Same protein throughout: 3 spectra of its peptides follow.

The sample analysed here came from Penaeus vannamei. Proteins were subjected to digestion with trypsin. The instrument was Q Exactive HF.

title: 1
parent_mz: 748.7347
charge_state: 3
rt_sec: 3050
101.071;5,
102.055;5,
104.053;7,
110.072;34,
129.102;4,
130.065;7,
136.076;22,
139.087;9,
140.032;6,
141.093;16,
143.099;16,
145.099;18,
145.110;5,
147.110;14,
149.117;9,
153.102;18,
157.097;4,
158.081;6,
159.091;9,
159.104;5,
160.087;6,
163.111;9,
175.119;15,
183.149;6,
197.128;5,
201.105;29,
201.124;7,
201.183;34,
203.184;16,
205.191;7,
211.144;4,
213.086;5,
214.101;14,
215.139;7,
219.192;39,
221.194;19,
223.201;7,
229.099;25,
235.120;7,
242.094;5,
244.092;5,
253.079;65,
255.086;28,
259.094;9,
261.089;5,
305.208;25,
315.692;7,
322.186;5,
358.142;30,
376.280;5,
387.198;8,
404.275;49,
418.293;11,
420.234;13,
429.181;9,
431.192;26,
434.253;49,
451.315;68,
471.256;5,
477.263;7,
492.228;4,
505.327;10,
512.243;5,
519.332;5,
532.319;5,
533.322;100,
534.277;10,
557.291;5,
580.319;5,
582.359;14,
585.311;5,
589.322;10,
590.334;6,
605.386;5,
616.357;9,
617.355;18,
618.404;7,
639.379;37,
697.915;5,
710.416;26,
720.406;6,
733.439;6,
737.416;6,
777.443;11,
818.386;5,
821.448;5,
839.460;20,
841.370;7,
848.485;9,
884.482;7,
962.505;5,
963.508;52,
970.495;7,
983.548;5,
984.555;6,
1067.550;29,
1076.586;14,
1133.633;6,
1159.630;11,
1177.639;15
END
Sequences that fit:
* [+304.2054]-EVPFADLTPMEAGMK[+304.2054] (confidence 99%)
Identified fragments: 102.06 immonium E; 104.05 immonium M; 358.14 internal-PME; 420.23 y5 2+; 429.18 internal-PMEA; 431.19 internal-PFAD; 434.25 b1; 451.32 y1; 505.33 a2; 533.32 b2; 534.28 y7 2+; 582.36 y2; 639.38 y3; 710.42 y4; 777.44 b4; 821.45 y5-H2O; 839.46 y5; 848.49 b5; 963.51 b6; 970.50 y6; 1067.55 y7; 1076.59 b7; 1159.63 b8-H2O; 1177.64 b8

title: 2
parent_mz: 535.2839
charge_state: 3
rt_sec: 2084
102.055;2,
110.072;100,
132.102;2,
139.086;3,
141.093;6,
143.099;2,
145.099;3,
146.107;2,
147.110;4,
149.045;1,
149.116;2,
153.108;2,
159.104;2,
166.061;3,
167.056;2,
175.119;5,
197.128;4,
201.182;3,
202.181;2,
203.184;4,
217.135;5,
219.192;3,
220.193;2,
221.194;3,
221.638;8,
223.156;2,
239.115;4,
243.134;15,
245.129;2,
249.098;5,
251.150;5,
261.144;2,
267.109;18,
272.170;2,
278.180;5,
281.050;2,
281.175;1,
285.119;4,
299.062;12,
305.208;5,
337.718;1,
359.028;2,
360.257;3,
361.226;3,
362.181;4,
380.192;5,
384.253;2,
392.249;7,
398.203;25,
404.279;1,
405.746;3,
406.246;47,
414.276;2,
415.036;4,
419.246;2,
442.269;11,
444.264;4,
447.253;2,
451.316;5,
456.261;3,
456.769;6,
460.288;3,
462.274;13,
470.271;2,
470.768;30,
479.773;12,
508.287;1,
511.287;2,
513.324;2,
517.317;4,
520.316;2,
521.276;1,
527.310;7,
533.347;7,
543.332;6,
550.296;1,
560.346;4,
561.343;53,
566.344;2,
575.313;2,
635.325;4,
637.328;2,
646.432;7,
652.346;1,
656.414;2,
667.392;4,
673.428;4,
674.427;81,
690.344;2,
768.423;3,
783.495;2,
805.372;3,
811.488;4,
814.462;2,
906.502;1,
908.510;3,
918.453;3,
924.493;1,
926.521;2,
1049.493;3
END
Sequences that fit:
* [+304.2054]-HIMIDDDLTAR (confidence 98%)
Identified fragments: 110.07 immonium H; 175.12 y1; 221.64 b1 2+; 278.18 b2 2+; 414.28 a1; 442.27 b1; 460.29 y4; 575.31 y5; 690.34 y6; 805.37 y7; 918.45 y8; 1049.49 y9

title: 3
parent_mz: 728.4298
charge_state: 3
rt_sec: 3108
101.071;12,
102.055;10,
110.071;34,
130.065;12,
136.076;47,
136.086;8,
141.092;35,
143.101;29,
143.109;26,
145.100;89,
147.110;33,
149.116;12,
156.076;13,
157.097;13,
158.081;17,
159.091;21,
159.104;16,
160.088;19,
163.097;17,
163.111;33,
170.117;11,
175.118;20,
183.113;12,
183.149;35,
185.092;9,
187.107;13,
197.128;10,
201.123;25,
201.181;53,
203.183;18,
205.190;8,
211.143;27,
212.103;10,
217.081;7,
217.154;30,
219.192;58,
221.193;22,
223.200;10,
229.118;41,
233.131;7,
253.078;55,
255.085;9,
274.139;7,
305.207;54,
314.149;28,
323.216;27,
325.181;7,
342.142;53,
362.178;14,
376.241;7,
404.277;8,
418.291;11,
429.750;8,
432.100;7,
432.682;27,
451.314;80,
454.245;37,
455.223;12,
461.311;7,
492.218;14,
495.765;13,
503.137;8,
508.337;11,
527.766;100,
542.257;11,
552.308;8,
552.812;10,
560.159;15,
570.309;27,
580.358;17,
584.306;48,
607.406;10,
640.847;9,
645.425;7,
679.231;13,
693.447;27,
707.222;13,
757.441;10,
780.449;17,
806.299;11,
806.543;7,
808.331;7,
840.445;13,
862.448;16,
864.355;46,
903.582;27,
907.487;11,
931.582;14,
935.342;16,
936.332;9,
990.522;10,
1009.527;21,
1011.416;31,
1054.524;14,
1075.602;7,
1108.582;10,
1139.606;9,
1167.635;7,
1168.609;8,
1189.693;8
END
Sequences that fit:
* [+304.2054]-RPSFDM[+15.9949]ILPILEK[+304.2054] (confidence 99%)
Identified fragments: 102.06 immonium E; 451.31 y1; 454.25 b5 2+; 461.31 b1; 527.77 b6 2+; 580.36 y2; 584.31 b7 2+; 640.85 b8 2+; 693.45 y3; 903.58 y5; 907.49 b5; 990.52 b6-CH4SO; 1054.52 b6

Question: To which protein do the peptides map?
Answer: Integrin-linked protein kinase (C7M84_000686, A0A3R7PXY3).

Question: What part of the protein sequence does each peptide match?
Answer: HIMIDDDLTAR (321-331), EVPFADLTPMEAGMK (386-400), RPSFDMILPILEK (433-445).

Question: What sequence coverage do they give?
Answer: Coverage by residue: 39 of 449 (9%).